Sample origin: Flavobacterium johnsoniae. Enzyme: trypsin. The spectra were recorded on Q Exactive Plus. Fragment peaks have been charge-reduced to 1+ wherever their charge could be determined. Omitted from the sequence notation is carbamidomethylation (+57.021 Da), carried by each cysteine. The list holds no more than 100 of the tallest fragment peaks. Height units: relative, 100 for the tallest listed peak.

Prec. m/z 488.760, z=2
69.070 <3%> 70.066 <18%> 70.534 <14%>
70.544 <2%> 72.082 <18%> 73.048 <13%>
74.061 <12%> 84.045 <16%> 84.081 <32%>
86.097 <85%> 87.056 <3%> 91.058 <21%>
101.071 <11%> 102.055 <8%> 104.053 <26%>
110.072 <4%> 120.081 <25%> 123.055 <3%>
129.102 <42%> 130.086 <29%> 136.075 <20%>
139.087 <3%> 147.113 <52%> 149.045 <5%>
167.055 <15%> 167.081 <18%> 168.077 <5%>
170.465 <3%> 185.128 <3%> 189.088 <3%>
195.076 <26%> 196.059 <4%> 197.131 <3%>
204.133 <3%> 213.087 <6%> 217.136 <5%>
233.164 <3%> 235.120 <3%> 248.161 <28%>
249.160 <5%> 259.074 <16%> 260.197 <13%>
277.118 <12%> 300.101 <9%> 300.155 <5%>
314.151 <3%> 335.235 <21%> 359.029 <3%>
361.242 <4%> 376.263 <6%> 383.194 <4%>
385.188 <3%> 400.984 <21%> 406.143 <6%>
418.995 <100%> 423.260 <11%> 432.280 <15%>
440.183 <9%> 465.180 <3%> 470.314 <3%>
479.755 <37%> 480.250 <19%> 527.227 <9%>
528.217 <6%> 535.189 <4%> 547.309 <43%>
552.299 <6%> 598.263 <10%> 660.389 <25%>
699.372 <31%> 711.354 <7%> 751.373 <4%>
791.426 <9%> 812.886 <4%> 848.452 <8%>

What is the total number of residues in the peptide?
9 residues.

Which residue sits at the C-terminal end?
Lysine, symbol K.

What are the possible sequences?
QGMIDALTK - high, 99%

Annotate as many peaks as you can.
74.061	Imm-T
84.045	Imm-Q-NH3
84.081	Imm-K-NH3
86.097	Imm-L/I
101.071	a1
104.053	Imm-M
129.102	y1-H2O
130.086	y1-NH3
147.113	y1
168.077	b2-H2O
185.128	int(AL)
248.161	y2
300.101	b3-NH3
300.155	int(IDA)
361.242	y3
432.280	y4
479.755	prec-H2O^2+
480.250	prec-NH3^2+
527.227	b5-H2O
528.217	b5-NH3
547.309	y5
598.263	b6-H2O
660.389	y6
711.354	b7-H2O
791.426	y7
848.452	y8

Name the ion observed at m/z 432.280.
The ion y4 gives the peak at m/z 432.280; it corresponds to the last 4 residues (ALTK), charge 1+.

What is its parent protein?
Dipeptidyl-peptidase (SAMN05444388_103407, A0A1M5LBB3), residues 332 to 340; number of other genes with the same peptide: 1.

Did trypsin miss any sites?
It has none.